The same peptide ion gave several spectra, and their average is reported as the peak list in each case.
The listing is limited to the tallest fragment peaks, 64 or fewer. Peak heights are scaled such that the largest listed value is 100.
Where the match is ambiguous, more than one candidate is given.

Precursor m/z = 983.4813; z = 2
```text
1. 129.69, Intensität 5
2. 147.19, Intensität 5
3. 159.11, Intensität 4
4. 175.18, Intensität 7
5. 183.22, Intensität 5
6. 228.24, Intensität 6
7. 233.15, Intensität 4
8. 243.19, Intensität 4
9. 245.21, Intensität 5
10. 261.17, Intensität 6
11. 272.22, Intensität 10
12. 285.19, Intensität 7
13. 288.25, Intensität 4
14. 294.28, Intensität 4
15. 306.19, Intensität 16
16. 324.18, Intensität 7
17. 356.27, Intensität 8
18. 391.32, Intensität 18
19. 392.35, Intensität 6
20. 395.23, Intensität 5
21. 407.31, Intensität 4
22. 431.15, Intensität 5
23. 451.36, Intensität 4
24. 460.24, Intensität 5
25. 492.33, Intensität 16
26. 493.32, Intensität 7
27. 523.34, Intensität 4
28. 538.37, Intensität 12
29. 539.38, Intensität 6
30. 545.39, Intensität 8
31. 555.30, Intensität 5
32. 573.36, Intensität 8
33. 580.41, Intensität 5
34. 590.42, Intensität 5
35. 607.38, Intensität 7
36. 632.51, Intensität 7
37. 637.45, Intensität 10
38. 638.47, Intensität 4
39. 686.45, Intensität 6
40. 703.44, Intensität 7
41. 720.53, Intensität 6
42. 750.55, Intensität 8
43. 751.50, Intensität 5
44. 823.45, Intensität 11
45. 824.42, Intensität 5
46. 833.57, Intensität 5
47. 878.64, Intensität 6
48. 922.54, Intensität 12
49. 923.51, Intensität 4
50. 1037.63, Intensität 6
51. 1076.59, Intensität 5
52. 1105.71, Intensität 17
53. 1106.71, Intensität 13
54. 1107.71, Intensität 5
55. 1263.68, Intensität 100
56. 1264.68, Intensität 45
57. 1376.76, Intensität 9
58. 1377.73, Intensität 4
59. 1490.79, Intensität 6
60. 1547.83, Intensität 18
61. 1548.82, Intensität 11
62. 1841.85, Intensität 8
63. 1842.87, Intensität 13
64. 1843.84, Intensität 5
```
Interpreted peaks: y1 = 175.18; y3 = 451.36; y4 = 580.41; y6 = 823.45; y7 = 922.54; y8 = 1037.63; y10 = 1263.68; y10²⁺ = 632.51; y11 = 1376.76; y12 = 1490.79; y13 = 1547.83; b2 = 159.11; b3 = 306.19; b6 = 590.42; b7 = 703.44; b6-NH3 = 573.36; b7-NH3 = 686.45; a4 = 391.32; y6+i = 824.42; y7+i = 923.51; y10+i = 1264.68; y11+i = 1377.73; y13+i = 1548.82
Putative IDs: {"SAFIGNLPEDVNEEYLR": "very high"}
Modifications: none; Formula: C87H132N22O30; Matched intensity: 53%; Backbone bonds with an ion: 12 of 16

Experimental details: The biological material was derived from Zea mays. Fragmentation was carried out by HCD. Fragment masses are of low resolution, good to about 0.5 m/z.